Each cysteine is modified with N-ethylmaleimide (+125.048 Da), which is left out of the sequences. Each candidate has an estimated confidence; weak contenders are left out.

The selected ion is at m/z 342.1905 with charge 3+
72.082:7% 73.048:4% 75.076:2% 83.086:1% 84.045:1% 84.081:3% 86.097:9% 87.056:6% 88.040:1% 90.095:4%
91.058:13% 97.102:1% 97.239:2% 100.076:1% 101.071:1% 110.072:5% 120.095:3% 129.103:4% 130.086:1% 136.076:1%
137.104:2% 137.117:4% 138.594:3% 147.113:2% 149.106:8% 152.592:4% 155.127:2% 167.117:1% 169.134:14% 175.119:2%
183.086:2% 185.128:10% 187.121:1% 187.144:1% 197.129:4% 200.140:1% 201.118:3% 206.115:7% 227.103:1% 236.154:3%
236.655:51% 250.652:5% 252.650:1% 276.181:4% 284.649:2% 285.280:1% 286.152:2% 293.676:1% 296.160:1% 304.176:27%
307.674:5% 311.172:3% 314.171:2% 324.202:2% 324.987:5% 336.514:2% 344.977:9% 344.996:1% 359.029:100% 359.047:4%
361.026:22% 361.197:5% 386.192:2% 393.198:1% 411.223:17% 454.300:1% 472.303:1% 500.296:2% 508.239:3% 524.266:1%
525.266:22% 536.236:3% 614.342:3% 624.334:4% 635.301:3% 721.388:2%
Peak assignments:
185.128,y1+ +R(+10)
314.171,y2+ +E
411.223,y3+ +P
206.115,y3++
525.266,y4+ +N
624.334,y5+ +V
721.388,y6+ +P
361.197,y6++
304.176,b2+ +R(+10)H
152.592,b2++
201.118,b3++ +P
500.296,b4+ +V
250.652,b4++
614.342,b5+ +N
307.674,b5++
167.117,y1-H2O+
296.160,y2-H2O+
508.239,y4-NH3+
276.181,a2+
472.303,a4+
336.514,p-NH3+++
311.172,PVN internal
72.082,immonium V
84.045,immonium E-H2O
87.056,immonium N
110.072,immonium H
Best candidate: R(+10)HPVNPER(+10)
Conf.: 99%
Modifications: a heavy SILAC label on R1 and a heavy SILAC label on R8; Calculated mass: 1023.5477 Da; Explained intensity: 33%; Measured neutral mass: 1023.550 Da; Order not shown by the fragments: R1-H2

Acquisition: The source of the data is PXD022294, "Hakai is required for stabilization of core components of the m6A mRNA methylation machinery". The sample material stems from Drosophila melanogaster. Recorded for this sample: strain: S2R+; material: cells; silac mix: Hakai knockdown (heavy) vs lacZ control knockdown (light), forward. Cleaved with trypsin. Setup: Q Exactive Plus, HCD.